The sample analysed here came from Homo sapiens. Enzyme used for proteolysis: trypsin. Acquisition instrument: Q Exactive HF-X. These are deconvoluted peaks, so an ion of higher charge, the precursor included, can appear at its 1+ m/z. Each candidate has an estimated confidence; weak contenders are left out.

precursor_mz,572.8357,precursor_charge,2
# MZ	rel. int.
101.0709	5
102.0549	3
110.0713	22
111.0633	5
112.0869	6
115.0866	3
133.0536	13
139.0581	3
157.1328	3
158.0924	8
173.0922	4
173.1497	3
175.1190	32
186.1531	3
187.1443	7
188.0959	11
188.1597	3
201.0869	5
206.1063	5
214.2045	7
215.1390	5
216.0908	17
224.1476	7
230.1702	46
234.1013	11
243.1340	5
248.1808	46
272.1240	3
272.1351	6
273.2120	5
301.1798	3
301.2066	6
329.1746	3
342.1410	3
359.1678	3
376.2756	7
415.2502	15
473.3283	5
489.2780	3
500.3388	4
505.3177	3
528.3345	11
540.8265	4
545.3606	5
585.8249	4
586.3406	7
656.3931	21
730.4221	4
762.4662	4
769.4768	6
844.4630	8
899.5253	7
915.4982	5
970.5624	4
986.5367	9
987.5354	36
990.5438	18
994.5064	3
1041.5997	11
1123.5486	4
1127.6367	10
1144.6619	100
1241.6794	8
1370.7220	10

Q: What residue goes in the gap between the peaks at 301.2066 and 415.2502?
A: The distance between the peaks is 114.0436, which fits the residue mass of asparagine (N), 114.0429.

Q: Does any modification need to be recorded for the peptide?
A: Yes. To report: a TMT 6/10/11-plex tag on the N-terminus.

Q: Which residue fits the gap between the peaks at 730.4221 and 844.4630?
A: gap=114.0409; residue=asparagine (N); residue mass=114.0429

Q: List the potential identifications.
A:
* (tmt)-ANLQLSNR (very high, 98%)

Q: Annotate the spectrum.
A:
- precursor, 1144.6619
- intact tag, 230.1702
- y1, 175.1190
- b4, 656.3931
- b2, 415.2502
- b3, 528.3345
- y1-NH3, 158.0924
- y7, 844.4630
- b1, 301.2066
- b5, 769.4768
- Imm-R-NH3, 112.0869
- y2-NH3, 272.1351
- a1, 273.2120
- Imm-Q, 101.0709
- a3, 500.3388
- y6, 730.4221
- y4, 489.2780
- y3-NH3, 359.1678

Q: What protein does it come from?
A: Cingulin-like protein 1 (CGNL1, Q0VF96), residues 1170 to 1177.

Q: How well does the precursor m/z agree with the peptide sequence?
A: The calculated m/z equals 572.8354; accordingly, the error equals +0.5 ppm.

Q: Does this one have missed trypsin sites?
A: Count: 0.

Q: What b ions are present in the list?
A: b1, b2, b3, b4 and b5.